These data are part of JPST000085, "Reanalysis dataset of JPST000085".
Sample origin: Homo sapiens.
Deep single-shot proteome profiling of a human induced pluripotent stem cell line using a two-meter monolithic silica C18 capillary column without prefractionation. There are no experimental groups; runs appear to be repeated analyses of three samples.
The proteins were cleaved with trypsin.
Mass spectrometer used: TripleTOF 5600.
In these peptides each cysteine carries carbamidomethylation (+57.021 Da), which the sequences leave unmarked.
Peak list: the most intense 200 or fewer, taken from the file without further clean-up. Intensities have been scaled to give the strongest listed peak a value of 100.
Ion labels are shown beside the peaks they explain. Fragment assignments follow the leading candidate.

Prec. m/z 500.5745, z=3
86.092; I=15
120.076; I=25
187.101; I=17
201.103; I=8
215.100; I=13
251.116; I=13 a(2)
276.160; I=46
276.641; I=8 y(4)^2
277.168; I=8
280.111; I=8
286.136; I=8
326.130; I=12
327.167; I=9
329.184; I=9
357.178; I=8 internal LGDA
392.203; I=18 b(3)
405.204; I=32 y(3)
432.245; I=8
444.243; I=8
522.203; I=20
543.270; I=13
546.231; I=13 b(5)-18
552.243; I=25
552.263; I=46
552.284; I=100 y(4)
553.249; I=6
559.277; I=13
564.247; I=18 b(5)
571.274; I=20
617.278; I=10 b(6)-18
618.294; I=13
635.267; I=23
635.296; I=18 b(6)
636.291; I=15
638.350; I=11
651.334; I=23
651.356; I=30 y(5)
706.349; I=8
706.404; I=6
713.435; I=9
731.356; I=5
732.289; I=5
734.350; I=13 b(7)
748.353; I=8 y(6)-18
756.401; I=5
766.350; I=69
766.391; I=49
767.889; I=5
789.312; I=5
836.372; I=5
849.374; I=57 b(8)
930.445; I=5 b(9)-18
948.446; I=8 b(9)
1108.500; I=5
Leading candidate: MFLGDAVDVFETR
Probability: 99%
Other possibilities: none close
PTMs: none | Elemental formula: C67H102N16O21S | Calculated monoisotopic mass: 1498.7126 Da | Explained intensity: 37% | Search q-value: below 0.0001 | Measured neutral mass: 1498.702 Da